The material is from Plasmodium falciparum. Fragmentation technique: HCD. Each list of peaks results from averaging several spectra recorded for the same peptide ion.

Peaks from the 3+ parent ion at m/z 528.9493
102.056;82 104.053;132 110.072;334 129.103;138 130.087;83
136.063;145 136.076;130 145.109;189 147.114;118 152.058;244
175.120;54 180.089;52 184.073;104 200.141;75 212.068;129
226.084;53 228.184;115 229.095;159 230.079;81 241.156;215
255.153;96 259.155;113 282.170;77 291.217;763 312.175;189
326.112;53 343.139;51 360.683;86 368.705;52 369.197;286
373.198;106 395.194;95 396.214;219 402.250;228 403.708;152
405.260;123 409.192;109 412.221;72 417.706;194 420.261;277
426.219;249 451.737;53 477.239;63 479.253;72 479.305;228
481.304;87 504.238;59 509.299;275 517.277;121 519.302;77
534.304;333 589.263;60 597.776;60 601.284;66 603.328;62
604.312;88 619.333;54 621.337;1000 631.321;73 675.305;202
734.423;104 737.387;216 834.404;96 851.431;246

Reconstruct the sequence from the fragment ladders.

A neutral mass of 1583.826 Da follows from the precursor at m/z 528.9493 with charge 3+.

y ladder, read from the C-terminal end, beginning with water plus a proton (19.018):
y1 291.217: +272.199 = K(+144.10)
y2 420.261: +129.044 = E
y3 534.304: +114.043 = N
y4 621.337: +87.033 = S
y5 734.423: +113.086 = L/I
Remaining mass between the last y ion and MH+: 850.41 = a gap, not read here

b series, N-terminal residue first, counted from a proton (1.007):
b1 282.170: +281.163 = H with the terminal +144.10
b2 396.214: +114.044 = N
b3 509.299: +113.085 = L/I
b5 737.387: +228.088 = a gap consistent with M + P, or N + N
b6 851.431: +114.044 = N

Reading, N- to C-terminus: [+144.1021]-HNL[228.088]NLSNEK[+144.1021] (unresolved stretches are given as masses). Any L could be I.

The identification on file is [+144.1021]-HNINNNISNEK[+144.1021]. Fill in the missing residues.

NN accounts for the 228.088 gap (calc. 228.086).
The whole peptide comes to 1583.826 Da, against 1583.826 measured.

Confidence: near certain
Identified fragments:
102.056 → immonium E
110.072 → immonium H
145.109 → cleaved tag
229.095 → NN internal
255.153 → b3^2+
282.170 → b1
291.217 → y1
312.175 → b4^2+
343.139 → NNN internal
360.683 → b5-NH3^2+
369.197 → b5^2+
396.214 → b2
402.250 → y2-H2O
417.706 → b6-NH3^2+
420.261 → y2
426.219 → b6^2+
481.304 → a3
509.299 → b3
517.277 → y3-NH3
534.304 → y3
603.328 → y4-H2O
604.312 → y4-NH3
621.337 → y4
734.423 → y5
737.387 → b5
834.404 → b6-NH3
851.431 → b6